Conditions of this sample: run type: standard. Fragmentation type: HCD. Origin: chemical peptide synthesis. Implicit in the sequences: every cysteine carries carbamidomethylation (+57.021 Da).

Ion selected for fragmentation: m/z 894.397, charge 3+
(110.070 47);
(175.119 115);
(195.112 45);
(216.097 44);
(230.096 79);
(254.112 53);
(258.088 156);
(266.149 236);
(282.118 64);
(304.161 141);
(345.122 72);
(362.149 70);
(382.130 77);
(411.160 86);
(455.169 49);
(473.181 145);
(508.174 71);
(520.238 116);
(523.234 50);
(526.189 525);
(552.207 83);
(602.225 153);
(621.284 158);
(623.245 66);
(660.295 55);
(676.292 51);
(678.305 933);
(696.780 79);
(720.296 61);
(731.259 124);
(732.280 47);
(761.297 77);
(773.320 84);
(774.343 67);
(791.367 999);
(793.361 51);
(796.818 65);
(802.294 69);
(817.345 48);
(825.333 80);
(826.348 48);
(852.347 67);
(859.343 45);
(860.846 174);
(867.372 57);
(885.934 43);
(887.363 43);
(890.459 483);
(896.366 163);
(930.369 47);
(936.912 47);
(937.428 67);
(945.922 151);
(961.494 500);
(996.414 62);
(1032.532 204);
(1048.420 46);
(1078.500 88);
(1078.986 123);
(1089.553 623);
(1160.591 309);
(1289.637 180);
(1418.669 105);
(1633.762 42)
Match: GSHEDPPAPCSQEEAGAAVLGTSEER (prob. 99%)
Calculated monoisotopic mass: 2680.1671 Da
Share of listed intensity explained: 72%
Measured neutral mass: 2680.169 Da
Identified fragments: y1 = 175.119 | y2 = 304.161 | y4 = 520.238 | y5 = 621.284 | y6 = 678.305 | y8 = 890.459 | y9 = 961.494 | y10 = 1032.532 | y11 = 1089.553 | y12 = 1160.591 | y13 = 1289.637 | y14 = 1418.669 | y16 = 1633.762 | y18^2 = 945.922 | y21^2 = 1078.500 | b3 = 282.118 | b4 = 411.160 | b5 = 526.189 | b6 = 623.245 | b7 = 720.296 | b10 = 1048.420 | b13^2 = 696.780 | b14^2 = 761.297 | b15^2 = 796.818 | b16^2 = 825.333 | b17^2 = 860.846 | b18^2 = 896.366 | y6-H2O = 660.295 | b5-H2O = 508.174 | b8-H2O = 773.320 | b18-H2O^2 = 887.363 | int PP = 195.112 | int SQ = 216.097 | int PPA = 266.149 | int PCS = 345.122 | int PCSQ = 473.181 | int PPAPC = 523.234 | int PCSQE = 602.225 | Imm-H = 110.070